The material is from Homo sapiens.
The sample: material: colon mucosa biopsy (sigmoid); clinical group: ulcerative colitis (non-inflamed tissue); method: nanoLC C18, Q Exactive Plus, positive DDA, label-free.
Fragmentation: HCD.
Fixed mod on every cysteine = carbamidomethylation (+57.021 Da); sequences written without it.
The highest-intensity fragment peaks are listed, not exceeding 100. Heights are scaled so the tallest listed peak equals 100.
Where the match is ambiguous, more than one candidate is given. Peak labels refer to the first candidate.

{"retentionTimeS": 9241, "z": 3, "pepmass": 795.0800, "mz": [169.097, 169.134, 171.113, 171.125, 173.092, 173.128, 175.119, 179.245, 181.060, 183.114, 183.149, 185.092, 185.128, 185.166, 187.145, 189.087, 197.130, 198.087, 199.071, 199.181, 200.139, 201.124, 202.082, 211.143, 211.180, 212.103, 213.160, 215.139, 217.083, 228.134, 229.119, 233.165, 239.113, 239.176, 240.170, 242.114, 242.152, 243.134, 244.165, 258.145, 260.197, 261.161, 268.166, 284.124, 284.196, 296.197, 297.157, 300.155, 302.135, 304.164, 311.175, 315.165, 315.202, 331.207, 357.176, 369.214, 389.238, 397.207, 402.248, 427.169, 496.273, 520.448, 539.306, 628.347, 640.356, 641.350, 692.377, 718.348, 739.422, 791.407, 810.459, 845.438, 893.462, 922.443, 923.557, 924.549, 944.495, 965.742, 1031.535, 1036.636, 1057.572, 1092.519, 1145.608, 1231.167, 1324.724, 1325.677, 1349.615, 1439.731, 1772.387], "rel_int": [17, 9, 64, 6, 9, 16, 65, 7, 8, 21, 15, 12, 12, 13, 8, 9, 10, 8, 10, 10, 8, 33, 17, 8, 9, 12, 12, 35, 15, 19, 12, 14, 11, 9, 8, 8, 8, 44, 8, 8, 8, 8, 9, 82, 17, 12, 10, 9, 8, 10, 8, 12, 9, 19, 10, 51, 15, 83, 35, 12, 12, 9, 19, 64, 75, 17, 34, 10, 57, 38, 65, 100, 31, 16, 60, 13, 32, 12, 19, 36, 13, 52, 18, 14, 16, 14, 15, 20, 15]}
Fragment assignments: y1+ 175.119 | y3+ 331.207 | y4+ 402.248 | y5+ 539.306 | y6+ 640.356 | y7+ 739.422 | y8+ 810.459 | y9+ 923.557 | y10+ 1036.636 | y12+ 1324.724 | y13+ 1439.731 | b2+ 171.113 | b3+ 284.196 | int AGV 228.134 | int IEN 357.176
Possible identities:
#1 AVIENSESLDCQLLAVTHAGVR with an M+1 precursor, probability 90%
PTMs: only the fixed ones
Elemental formula: C100H168N30O35S
Monoisotopic mass: 2381.2009 Da
Matched intensity: 30%
Protein match: Nuclear pore complex protein Nup155 (NUP155, O75694)
Observed mass: 2382.218 Da (M+1 peak)